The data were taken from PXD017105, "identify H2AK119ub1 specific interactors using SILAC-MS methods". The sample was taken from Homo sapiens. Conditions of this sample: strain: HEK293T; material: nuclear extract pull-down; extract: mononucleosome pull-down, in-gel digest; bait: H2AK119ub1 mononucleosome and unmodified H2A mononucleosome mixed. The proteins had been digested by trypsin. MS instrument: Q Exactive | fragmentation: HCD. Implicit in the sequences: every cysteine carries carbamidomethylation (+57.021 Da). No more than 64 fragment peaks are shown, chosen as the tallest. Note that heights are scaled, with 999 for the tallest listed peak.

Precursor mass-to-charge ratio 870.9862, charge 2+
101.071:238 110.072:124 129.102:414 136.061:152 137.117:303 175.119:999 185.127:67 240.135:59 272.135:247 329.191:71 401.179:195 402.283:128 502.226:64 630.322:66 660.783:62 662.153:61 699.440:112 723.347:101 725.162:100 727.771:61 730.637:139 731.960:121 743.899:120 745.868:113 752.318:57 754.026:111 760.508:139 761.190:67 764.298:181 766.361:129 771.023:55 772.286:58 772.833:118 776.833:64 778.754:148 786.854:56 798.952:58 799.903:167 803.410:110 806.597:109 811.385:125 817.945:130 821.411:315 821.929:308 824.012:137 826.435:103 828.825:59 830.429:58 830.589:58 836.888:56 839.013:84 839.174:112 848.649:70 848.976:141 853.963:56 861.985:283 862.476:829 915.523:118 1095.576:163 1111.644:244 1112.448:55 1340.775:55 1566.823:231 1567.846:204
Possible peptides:
1. RDETKPVPVTSEVKR | near certain, 99%
Modified residues: none | Elemental formula: C74H129N23O25 | Source protein: N-acetyltransferase ESCO1 (ESCO1, Q5FWF5) | Order not fixed by the main ion series: R1-D2, P6-V7, P8-E12, V13-K14
Ion assignments:
101.071 238 none
110.072 124 none
129.102 414 none
136.061 152 none
137.117 303 none
175.119 999 y1
185.127 67 none
240.135 59 none
272.135 247 b2
329.191 71 none
401.179 195 b3
402.283 128 y3
502.226 64 b4
630.322 66 b5
660.783 62 none
662.153 61 none
699.440 112 none
723.347 101 none
725.162 100 none
727.771 61 none
730.637 139 none
731.960 121 none
743.899 120 none
745.868 113 none
752.318 57 none
754.026 111 none
760.508 139 none
761.190 67 none
764.298 181 none
766.361 129 none
771.023 55 none
772.286 58 none
772.833 118 none
776.833 64 none
778.754 148 none
786.854 56 none
798.952 58 none
799.903 167 none
803.410 110 none
806.597 109 none
811.385 125 none
817.945 130 none
821.411 315 none
821.929 308 none
824.012 137 none
826.435 103 b7
828.825 59 none
830.429 58 none
830.589 58 none
836.888 56 none
839.013 84 none
839.174 112 none
848.649 70 none
848.976 141 none
853.963 56 none
861.985 283 prec-H2O^2+
862.476 829 prec-NH3^2+
915.523 118 y8
1095.576 163 none
1111.644 244 y10
1112.448 55 none
1340.775 55 y12
1566.823 231 b14
1567.846 204 y14-NH3